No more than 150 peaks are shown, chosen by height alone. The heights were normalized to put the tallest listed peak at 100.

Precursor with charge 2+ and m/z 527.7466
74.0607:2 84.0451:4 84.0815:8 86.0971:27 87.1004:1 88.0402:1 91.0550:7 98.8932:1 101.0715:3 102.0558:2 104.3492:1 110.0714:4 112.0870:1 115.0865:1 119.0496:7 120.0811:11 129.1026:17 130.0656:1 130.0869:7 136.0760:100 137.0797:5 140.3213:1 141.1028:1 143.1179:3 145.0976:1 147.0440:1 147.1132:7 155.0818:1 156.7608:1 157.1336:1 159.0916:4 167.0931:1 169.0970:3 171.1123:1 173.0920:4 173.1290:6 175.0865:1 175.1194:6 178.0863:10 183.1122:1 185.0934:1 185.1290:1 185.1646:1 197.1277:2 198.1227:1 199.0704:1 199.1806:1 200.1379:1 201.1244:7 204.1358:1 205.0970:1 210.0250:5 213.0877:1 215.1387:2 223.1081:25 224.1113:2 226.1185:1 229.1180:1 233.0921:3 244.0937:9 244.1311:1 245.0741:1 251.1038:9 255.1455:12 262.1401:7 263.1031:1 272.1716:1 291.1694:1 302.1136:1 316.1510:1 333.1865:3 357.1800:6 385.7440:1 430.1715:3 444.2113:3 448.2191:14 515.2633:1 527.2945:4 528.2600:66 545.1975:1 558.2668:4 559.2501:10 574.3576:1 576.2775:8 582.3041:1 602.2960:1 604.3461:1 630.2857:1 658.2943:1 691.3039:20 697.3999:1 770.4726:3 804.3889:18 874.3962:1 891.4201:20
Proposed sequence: YSLDQWDK, 0.99
Theoretical neutral mass: 1053.4767 Da | Error: +1.8 ppm | Matched intensity: 66% | Bond coverage: 7 of 7 | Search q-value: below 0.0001 | Measured neutral mass: 1053.479 Da | Residues whose order the peaks leave open: none
Identified fragments:
147.1132,y1 +K
262.1401,y2 +D
448.2191,y3 +W
576.2775,y4 +Q
691.3039,y5 +D
804.3889,y6 +L
891.4201,y7 +S
251.1038,b2 +YS
129.1026,y1-H2O
130.0869,y1-NH3
244.1311,y2-H2O
558.2668,y4-H2O
559.2501,y4-NH3
874.3962,y7-NH3
233.0921,b2-H2O
223.1081,a2
173.1290,internal-SL-CO
183.1122,internal-SL-H2O
201.1244,internal-SL
229.1180,internal-LD
244.0937,internal-DQ
302.1136,internal-WD
316.1510,internal-SLD
357.1800,internal-LDQ
430.1715,internal-DQW
444.2113,internal-SLDQ
545.1975,internal-DQWD
84.0451,immonium Q-NH3
84.0815,immonium K-NH3
86.0971,immonium L/I
88.0402,immonium D
101.0715,immonium Q
136.0760,immonium Y
159.0916,immonium W
87.1004,immonium L/I M+1
137.0797,immonium Y M+1
224.1113,a2 M+1

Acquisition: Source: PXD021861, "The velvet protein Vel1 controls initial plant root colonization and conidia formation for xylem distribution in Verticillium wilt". Species of origin: Verticillium dahliae JR2. Sample details: strain: JR2; material: mycelium; medium: potato dextrose medium; time: 72 h growth; extract: GFP-Trap affinity pull-down. Proteolytic enzyme: trypsin. Instrument used: Q Exactive HF. Where isotope peaks gave a fragment's charge, it was converted to its singly charged m/z.